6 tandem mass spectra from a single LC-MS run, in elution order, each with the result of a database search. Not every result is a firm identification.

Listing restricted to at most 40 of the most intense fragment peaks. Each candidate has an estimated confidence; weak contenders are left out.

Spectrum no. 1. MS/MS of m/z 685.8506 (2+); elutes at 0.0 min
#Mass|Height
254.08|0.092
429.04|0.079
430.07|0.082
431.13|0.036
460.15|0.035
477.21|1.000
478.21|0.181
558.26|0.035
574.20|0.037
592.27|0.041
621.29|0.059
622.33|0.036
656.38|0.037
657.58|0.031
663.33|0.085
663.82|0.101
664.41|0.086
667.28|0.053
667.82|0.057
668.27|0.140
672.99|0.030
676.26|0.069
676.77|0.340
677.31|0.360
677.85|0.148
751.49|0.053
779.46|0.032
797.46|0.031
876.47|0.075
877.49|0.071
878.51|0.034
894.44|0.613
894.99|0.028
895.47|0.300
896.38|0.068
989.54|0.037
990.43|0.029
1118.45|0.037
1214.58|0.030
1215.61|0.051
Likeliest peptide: RPKPGGWN[Deamidated]TGGSR - good, 85%
Mass error: +1.1 ppm
Intensity explained: 55%
Bonds covered: 5 of 12
Residues the ladder does not order: P4-W7, T9-R13
Matched peaks: 477.21 = y(5) | 894.44 = b(8) | 677.31 = precursor-H2O 2+ | 478.21 = y(5) M+1 | 254.08 = b(2) | 876.47 = b(8)-H2O | 751.49 = a(7) | 592.27 = y(6) | 989.54 = y(10) | 574.20 = y(6)-H2O | 460.15 = y(5)-NH3 | 779.46 = b(7) | 1214.58 = y(12) | 990.43 = y(10) M+1

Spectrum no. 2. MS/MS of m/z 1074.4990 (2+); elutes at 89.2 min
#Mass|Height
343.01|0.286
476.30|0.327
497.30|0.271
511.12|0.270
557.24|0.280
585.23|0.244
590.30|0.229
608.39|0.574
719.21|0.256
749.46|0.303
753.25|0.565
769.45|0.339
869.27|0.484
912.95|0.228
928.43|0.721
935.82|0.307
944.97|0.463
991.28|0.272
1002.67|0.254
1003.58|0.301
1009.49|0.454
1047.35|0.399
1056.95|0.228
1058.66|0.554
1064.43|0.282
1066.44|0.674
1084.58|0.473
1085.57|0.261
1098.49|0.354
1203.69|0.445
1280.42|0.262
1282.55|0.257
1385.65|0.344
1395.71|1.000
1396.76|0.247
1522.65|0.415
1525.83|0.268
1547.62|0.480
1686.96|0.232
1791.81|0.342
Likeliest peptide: YPNQVYYRPVDQYSNQN - tentative, 45%
Matched peaks: 1395.71 = b(11) | 928.43 = b(7) | 753.25 = y(6) | 1084.58 = b(8) | 1064.43 = y(9) | 1085.57 = b(8) M+1 | 1396.76 = b(11) M+1 | 585.23 = b(5)-NH3 | 1686.96 = b(13)

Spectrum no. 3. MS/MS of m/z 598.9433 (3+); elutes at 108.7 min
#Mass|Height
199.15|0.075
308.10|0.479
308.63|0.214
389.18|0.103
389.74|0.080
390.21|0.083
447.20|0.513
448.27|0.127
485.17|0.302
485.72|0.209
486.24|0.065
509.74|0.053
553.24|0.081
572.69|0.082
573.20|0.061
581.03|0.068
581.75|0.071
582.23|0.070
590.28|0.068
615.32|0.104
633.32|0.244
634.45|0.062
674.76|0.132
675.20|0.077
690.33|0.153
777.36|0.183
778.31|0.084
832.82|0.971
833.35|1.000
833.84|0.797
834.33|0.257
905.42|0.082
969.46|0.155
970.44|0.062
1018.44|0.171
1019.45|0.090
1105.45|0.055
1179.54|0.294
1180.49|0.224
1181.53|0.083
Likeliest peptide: no peptide assigned

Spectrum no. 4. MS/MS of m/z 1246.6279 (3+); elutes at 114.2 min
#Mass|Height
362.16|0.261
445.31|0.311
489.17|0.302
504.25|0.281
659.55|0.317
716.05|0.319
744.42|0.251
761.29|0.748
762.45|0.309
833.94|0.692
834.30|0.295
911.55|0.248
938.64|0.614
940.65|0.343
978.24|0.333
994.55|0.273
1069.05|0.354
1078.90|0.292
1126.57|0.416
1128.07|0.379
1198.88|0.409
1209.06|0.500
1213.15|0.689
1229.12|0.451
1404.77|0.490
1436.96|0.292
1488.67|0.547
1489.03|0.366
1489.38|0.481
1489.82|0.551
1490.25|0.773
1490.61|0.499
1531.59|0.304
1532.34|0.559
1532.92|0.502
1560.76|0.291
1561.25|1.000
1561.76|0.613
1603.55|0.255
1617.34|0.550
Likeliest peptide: DVFAALGSPAPATGASGQ[Deamidated]ASELAPSTADSAVPPAPAKTEK as its M+1 isotope - good, 90%
Intensity explained: 37%
Bonds covered: 11 of 39
Source protein: Neural cell adhesion molecule 1 (Ncam1, A0A0A6YY91)
Organism: Mus musculus
Residues the ladder does not order: D1-F3, P9-A10, P11-T13, G14-A23, P24-S25, T26-V31, A34-K40
Matched peaks: 1561.25 = y(34) 2+ | 761.29 = b(8) | 938.64 = y(9) | 1532.34 = y(33) 2+ | 1404.77 = y(30) 2+ | 1198.88 = b(13) | 1128.07 = b(25) 2+ | 1489.03 = y(32) 2+ | 762.45 = b(8) M+1 | 834.30 = y(17) 2+ | 1078.90 = y(35) 3+ | 504.25 = b(5) | 362.16 = b(3) | 744.42 = y(7) | 911.55 = b(10)-H2O

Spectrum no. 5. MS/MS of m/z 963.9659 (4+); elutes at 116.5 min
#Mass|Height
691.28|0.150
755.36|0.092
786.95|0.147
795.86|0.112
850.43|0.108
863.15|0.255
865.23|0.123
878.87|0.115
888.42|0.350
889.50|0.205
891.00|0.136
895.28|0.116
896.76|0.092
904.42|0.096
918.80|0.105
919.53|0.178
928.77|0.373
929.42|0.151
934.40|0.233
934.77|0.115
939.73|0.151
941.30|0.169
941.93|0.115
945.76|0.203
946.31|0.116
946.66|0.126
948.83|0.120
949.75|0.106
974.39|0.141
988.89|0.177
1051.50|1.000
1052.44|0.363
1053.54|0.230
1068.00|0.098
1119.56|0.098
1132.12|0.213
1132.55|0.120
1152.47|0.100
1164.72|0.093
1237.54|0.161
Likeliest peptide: RYGHGVSEEDKGFGPIFEEQPINTIYPEESLEGK as its M+1 isotope - fair, 65%; or RYGHGVSEEDKGFGPIFEEQPIN[Deamidated]TIYPEESLEGK - speculative, 15%; or RYGHGVSEEDKGFGPIFEEQ[Deamidated]PINTIYPEESLEGK - speculative, 5%
Source protein: Contactin-1 (Cntn1, P12960)
Organism: Mus musculus
Matched peaks (first sequence): 1051.50 = y(9) | 1052.44 = y(9) M+1 | 888.42 = y(8) | 1132.12 = b(20) 2+ | 889.50 = y(8) M+1 | 1068.00 = b(19) 2+ | 1164.72 = y(10)

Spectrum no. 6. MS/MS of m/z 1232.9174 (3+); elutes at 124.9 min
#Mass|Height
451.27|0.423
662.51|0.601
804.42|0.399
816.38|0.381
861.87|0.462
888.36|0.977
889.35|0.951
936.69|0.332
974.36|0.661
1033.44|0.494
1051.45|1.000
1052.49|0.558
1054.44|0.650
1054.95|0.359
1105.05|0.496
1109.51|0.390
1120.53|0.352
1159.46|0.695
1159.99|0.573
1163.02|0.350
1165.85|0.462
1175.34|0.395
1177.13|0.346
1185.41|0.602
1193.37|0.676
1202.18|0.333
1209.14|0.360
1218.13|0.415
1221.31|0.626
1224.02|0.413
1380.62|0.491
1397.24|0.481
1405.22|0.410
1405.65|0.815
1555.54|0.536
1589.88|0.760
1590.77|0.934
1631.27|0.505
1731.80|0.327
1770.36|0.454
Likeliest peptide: YGHGVSEEDKGFGPIFEEQPIN[Deamidated]TIYPEESLEGK - speculative, 30%; or YGHGVSEEDKGFGPIFEEQPINTIYPEESLEGK as its M+1 isotope - speculative, 10%; or YGHGVSEEDKGFGPIFEEQ[Deamidated]PINTIYPEESLEGK - speculative, 5%
Matched peaks (first sequence): 1051.45 = y(9) | 888.36 = y(8) | 1590.77 = y(14) | 1159.46 = b(11) | 974.36 = b(9) | 1054.44 = b(19) 2+ | 662.51 = y(6) | 1052.49 = y(9) M+1 | 1380.62 = y(12) | 1405.22 = b(25) 2+

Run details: The sample analysed here came from Mus musculus. Digest: trypsin. Which instrument and fragmentation? Orbitrap Fusion ETD and CID. Expect fragment mass errors of up to 0.5 m/z.